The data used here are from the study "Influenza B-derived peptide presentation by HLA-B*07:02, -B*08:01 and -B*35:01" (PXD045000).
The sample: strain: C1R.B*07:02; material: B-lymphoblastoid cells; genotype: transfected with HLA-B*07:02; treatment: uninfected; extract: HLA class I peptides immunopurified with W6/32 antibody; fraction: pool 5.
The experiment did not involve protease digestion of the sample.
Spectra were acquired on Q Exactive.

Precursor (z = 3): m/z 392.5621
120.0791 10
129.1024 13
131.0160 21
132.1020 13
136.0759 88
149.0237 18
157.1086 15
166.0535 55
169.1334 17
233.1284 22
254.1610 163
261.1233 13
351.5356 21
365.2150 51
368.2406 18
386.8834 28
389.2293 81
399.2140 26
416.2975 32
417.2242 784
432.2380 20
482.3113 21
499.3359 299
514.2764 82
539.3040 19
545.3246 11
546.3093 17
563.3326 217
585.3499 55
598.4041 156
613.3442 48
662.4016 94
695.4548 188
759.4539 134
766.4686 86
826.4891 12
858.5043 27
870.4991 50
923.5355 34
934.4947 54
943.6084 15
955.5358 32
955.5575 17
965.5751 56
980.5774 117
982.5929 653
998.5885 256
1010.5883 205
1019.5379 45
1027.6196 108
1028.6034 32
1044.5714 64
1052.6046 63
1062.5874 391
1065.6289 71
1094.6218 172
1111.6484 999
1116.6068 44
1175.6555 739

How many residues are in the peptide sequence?
Number of residues: 9.

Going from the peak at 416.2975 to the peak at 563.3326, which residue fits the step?
The spacing of 147.0351 matches methionine (M) with oxidation, whose residue mass is 147.0354.

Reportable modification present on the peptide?
Yes. Mods: oxidation on M6.

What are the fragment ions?
132.1020 (y1 +I); 416.2975 (y3 +RK); 563.3326 (y4 +M[Oxidation]); 662.4016 (y5 +V); 759.4539 (y6 +P); 254.1610 (b2 +RP); 417.2242 (b3 +Y); 514.2764 (b4 +P); 613.3442 (b5 +V); 1044.5714 (b8 +M[Oxidation]RK); 499.3359 (y4-CH4SO); 545.3246 (y4-H2O); 546.3093 (y4-NH3); 598.4041 (y5-CH4SO); 695.4548 (y6-CH4SO); 399.2140 (b3-H2O); 980.5774 (b8-CH4SO); 389.2293 (a3); 585.3499 (a5); 386.8834 (precursor-NH3+++); 432.2380 (internal M[Oxidation]RK); 136.0759 (Imm-Y)

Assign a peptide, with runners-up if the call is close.
* RPYPVM[Oxidation]RKI (99%)
Further peaks fit a co-eluting peptide: RPERVKPFM[Oxidation], 3+, precursor 392.55. Ions: 166.0535 (y1); 539.3040 (b4); 766.4686 (b6); 1010.5883 (b8); 1019.5379 (y8)